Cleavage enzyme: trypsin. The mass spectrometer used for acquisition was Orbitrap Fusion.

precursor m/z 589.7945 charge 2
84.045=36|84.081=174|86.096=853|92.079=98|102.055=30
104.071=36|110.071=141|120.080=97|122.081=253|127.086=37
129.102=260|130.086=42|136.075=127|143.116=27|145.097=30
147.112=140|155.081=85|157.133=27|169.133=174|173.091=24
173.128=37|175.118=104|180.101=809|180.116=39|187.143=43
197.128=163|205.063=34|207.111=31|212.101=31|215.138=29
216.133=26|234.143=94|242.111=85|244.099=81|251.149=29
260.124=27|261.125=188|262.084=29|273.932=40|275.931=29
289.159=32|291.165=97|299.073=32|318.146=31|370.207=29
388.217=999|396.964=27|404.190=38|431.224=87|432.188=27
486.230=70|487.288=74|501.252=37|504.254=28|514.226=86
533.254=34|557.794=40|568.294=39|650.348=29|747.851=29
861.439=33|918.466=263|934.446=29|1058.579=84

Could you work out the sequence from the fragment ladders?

The precursor, m/z 589.7945 with charge state 2+, has neutral mass 1177.574 Da.

y series read C-terminus first; origin at water plus a proton (19.018):
y1 147.112: +128.094 = K
y2 234.143: +87.031 = S
y3 291.165: +57.022 = G
y4 388.217: +97.052 = P
y5 487.288: +99.071 = V
y6 650.348: +163.060 = Y
y8 861.439: +211.091 = a gap consistent with N + P
y9 918.466: +57.027 = G
Intact peptide (MH+) less the final y ion: 260.12 = a gap consistent with L/I + M(+15.99), or P + Y

Reading from the N-terminal end, the b series starts at a proton (1.007):
b2 261.125: +260.118 = a gap consistent with L/I + M(+15.99), or P + Y
b3 318.146: +57.021 = G

So far the sequence reads (260.118 Da)G(211.091 Da)YVPGSK, with masses in place of the unread parts.

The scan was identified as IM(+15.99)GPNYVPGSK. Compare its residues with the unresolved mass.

260.118: IM(+15.99), 260.119 by calculation
211.091: PN, 211.096 by calculation
The peptide's calculated mass is 1177.580 Da.

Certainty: 0.99
Fragment matches: 147.11 (y(1)) | 234.14 (y(2)) | 291.17 (y(3)) | 388.22 (y(4)) | 487.29 (y(5)) | 650.35 (y(6)) | 861.44 (y(8)) | 431.22 (y(8)++) | 918.47 (y(9)) | 533.25 (y(10)++) | 261.13 (b(2)) | 318.15 (b(3)) | 129.10 (y(1)-H2O) | 130.09 (y(1)-NH3) | 216.13 (y(2)-H2O) | 370.21 (y(4)-H2O) | 501.25 (y(10)-CH4SO++) | 197.13 (b(2)-CH4SO) | 557.79 (precursor-CH4SO++) | 127.09 (internal GP-CO) | 155.08 (internal GP) | 205.06 (internal M(+15.99)G) | 212.10 (internal PN) | 242.11 (internal PGS) | 432.19 (internal GPNY) | 84.08 (imm. K-NH3) | 86.10 (imm. L/I) | 136.08 (imm. Y)